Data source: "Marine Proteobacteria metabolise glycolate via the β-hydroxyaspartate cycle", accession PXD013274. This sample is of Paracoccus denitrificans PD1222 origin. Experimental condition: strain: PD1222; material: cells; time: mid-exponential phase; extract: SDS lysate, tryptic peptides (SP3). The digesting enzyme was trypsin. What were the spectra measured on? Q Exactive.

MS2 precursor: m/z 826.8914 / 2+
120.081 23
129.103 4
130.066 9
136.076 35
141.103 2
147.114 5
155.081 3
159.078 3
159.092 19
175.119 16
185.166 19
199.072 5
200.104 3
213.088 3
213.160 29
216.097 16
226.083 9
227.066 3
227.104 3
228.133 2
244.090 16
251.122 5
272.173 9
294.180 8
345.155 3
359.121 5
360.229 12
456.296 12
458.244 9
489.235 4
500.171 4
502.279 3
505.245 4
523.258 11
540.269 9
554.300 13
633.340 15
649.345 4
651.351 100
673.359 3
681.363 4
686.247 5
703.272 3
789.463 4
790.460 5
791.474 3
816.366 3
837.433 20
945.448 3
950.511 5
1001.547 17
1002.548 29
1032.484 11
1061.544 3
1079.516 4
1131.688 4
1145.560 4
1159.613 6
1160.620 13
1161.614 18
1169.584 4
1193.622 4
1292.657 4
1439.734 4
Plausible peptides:
1. NEDTGWIWPPYFK (confidence 99%)
Formula: C81H105N17O21; Bonds covered: 8 of 12; Protein's organism: Paracoccus denitrificans; Residues whose order the peaks leave open: N1-D3, G5-W6, P10-Y11
Assigned peaks:
120.081: immonium F
129.103: y(1)-H2O
136.076: immonium Y
147.114: y(1)
159.078: internal TG
159.092: immonium W
216.097: a(2)
226.083: b(2)-H2O
227.066: b(2)-NH3
294.180: y(2)
345.155: internal TGW
359.121: b(3)
458.244: internal TGWI
505.245: internal PPYF
554.300: y(4)
651.351: y(5)
686.247: b(6)-NH3
703.272: b(6)
837.433: y(6)
950.511: y(7)
1193.622: y(9)